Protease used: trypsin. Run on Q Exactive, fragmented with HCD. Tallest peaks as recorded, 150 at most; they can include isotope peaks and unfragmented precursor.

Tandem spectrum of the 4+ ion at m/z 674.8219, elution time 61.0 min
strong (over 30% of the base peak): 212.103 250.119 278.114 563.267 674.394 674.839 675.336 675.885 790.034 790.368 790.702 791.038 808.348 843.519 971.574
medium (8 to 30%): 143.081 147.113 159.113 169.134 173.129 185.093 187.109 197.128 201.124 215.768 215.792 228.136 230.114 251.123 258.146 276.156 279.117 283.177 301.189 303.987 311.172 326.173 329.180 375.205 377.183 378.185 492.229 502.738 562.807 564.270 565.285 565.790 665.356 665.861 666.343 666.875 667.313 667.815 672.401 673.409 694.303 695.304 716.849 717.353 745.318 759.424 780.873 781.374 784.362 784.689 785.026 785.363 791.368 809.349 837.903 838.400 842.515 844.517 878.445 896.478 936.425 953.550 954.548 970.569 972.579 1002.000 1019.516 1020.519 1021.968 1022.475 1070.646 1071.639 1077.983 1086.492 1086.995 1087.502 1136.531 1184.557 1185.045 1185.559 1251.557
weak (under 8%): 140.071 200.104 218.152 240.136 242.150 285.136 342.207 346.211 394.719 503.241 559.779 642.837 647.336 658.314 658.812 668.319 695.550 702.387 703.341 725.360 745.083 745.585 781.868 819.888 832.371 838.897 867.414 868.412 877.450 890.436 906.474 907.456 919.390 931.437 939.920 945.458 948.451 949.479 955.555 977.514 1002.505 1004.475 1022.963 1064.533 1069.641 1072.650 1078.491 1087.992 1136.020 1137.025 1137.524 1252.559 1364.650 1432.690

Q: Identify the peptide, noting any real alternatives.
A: AASVPVEFQEHHLSEVQNMASEEK
P(correct): 0.99

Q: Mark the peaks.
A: b(2) 143.081, y(1) 147.113, b(3)-H2O 212.103, b(3) 230.114, y(2)-H2O 258.146, y(2) 276.156, a(4) 301.189, b(4)-H2O 311.172, int. PVE 326.173, b(4) 329.180, y(4) 492.229, y(5) 563.267, y(5) M+1 564.270, b(12)-NH3++ 658.314, b(12)-NH3++ M+1 658.812, y(6) 694.303, y(6) M+1 695.304, y(20)+++ 790.034, y(20)+++ M+1 790.368, y(20)+++ M+2 790.702, y(20)+++ M+3 791.038, y(7) 808.348, y(7) M+1 809.349, y(14)++ 819.888, y(8)-NH3 919.390, y(8) 936.425, b(18)++ 1002.000, b(18)++ M+1 1002.505, y(17)++ 1021.968, y(17)++ M+1 1022.475, y(18)-NH3++ 1077.983, y(18)-NH3++ M+1 1078.491, y(18)++ 1086.492, y(18)++ M+1 1086.995, y(18)++ M+2 1087.502, y(19)++ 1136.020, y(19)++ M+1 1136.531, y(19)++ M+2 1137.025, y(19)++ M+3 1137.524, y(20)++ 1184.557, y(11) 1251.557, y(11) M+1 1252.559, y(12) 1364.650
Probably mixed in: NYVQGINLVQAK, charge 2, m/z 673.88; its peaks: y(2) 218.152, b(2) 278.114, y(3) 346.211, b(3) 377.183, y(6) 672.401, y(8) 842.515, y(9) 970.569, y(10) 1069.641